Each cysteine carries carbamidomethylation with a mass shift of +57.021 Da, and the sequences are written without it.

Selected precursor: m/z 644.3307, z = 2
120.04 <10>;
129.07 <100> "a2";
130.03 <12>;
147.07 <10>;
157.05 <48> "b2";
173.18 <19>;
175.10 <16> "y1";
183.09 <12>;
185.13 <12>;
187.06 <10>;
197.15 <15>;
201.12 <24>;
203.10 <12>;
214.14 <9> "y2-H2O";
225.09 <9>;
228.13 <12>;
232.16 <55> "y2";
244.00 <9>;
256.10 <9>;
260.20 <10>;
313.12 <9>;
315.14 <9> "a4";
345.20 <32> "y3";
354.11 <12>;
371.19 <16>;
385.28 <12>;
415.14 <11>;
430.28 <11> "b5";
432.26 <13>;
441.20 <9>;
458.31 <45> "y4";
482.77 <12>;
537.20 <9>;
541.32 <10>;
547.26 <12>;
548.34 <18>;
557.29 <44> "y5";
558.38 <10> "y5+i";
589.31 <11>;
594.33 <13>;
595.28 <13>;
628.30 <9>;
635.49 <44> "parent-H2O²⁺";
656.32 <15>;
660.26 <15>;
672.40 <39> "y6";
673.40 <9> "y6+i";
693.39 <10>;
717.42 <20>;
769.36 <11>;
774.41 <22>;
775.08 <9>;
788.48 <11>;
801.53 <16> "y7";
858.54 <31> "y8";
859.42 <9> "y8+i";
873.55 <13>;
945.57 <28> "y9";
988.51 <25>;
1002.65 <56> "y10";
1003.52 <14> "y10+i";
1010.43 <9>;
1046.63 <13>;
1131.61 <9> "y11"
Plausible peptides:
1) GVEGSGEDVLLGR 99%
Theoretical neutral mass: 1286.6466 Da; Precursor mass error: +0.2 ppm; Intensity explained: 54%; Backbone bonds with an ion: 11 of 12; Protein: beta-glucosidase (N4G62_12810, A0ABU5LT84); Neutral mass: 1286.647 Da; Residues whose order the peaks leave open: G1-V2

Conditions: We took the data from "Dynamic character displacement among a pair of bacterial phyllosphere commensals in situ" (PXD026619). Organisms in this study: Rhizobium sp. Leaf68 and Sphingomonas sp. Leaf257. Cleavage enzyme: trypsin. The mass spectrometer used was Orbitrap Fusion, with HCD as the fragmentation method. Fragment m/z values are accurate only to about 0.5.